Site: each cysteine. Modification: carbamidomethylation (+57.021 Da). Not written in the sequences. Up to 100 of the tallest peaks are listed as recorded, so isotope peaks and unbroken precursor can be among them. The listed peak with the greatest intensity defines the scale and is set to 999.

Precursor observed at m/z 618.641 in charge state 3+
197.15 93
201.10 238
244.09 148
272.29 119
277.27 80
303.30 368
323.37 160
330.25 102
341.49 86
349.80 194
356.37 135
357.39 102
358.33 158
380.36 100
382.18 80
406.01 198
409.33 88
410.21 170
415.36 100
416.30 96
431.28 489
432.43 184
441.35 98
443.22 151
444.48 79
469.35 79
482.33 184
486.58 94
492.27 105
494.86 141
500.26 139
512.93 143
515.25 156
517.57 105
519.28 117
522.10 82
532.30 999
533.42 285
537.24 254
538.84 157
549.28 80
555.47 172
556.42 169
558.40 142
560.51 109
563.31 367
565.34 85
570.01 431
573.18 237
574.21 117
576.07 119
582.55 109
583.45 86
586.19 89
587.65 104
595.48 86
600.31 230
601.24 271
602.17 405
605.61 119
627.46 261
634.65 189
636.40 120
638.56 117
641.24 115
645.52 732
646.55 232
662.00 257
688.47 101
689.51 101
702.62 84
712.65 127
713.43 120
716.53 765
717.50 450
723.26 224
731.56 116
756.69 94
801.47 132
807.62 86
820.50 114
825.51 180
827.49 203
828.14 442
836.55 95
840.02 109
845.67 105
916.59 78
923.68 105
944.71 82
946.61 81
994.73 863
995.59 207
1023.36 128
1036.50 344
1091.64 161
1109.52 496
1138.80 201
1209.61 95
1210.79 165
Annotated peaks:
303.30  y2 +QR
431.28  y3 +Q
532.30  y4 +T
645.52  y5 +L
716.53  y6 +A
916.59  y8 +EA
827.49  y15 2+
201.10  b2 +SL
330.25  b3 +E
801.47  b8
570.01  b11 2+ +HEA
1209.61  b12 +A
605.61  b12 2+
662.00  b13 2+ +L
712.65  b14 2+ +T
627.46  y5-H2O
432.43  y3 M+1
533.42  y4 M+1
646.55  y5 M+1
717.50  y6 M+1
Possible sequences: {"SLEEEAAAHEAALTQQR": 0.99}
Modifications: none
Calculated mass: 1852.8915 Da
Share of listed intensity explained: 34%
Bond coverage: 9 of 16
Neutral mass: 1852.901 Da

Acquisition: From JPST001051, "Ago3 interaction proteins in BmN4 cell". Derived from Bombyx mori. The study looks for proteins that co-immunoprecipitate with the PIWI protein Ago3 in silkworm BmN4 cells, to find a Vasa-like helicase acting in piRNA ping-pong amplification. Lysates prepared with or without 1 mM EDTA were immunoprecipitated with anti-Ago3 antibody and the bound proteins were identified by mass spectrometry. Recorded for this sample: strain: BmN4; material: cell lysate; extract: anti-Ago3 immunoprecipitate. Peptides were produced with trypsin as the protease. Fragmentation by CID; spectra measured on LTQ Orbitrap Velos. Expect fragment mass errors of up to 0.5 m/z.